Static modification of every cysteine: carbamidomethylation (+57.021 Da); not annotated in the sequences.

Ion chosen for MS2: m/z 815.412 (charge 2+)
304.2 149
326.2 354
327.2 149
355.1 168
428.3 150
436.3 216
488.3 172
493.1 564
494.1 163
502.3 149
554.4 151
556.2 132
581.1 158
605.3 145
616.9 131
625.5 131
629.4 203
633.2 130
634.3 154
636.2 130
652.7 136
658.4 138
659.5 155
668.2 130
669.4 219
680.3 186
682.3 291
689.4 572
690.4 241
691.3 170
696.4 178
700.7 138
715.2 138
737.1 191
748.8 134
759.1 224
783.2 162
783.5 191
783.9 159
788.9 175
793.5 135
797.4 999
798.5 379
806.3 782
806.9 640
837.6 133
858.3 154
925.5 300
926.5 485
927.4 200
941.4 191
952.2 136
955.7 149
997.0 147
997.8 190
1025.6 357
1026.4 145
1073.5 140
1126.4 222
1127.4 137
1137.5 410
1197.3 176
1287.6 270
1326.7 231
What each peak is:
y2 +ER: 304.2
y4 +HL: 554.4
y6 +GA: 682.3
y7 +D: 797.4
y8 +E: 926.5
y9 +V: 1025.6
y11 +YV: 1287.6
y13²⁺ +TQ: 759.1
b5: 605.3
b12: 1326.7
b3-NH3: 326.2
b4-H2O: 488.3
precursor-H2O²⁺: 806.3
y7 13C: 798.5
y8 13C: 927.4
First choice: LTQYVVEDGAHLER
Match probability: 99%
Mods: none
Taxon: Prymnesium parvum
Precursor neutral mass: 1628.809 Da
Order not fixed by the main ion series: T2-Q3, Y4-V5, G9-A10, H11-L12, E13-R14

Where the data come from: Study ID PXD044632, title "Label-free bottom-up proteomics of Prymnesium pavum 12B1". Material from Prymnesium parvum was analysed. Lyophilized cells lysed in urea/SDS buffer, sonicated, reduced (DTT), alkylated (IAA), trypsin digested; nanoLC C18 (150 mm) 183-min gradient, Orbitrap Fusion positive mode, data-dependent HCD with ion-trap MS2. Sample conditions: strain: 12B1; material: lyophilized cell pellet; extract: tryptic peptides (urea/SDS lysate). Digest: trypsin. Instrument used: Orbitrap Fusion. Fragmentation used: CID. Low-resolution MS/MS; allow 0.5 m/z on fragment masses.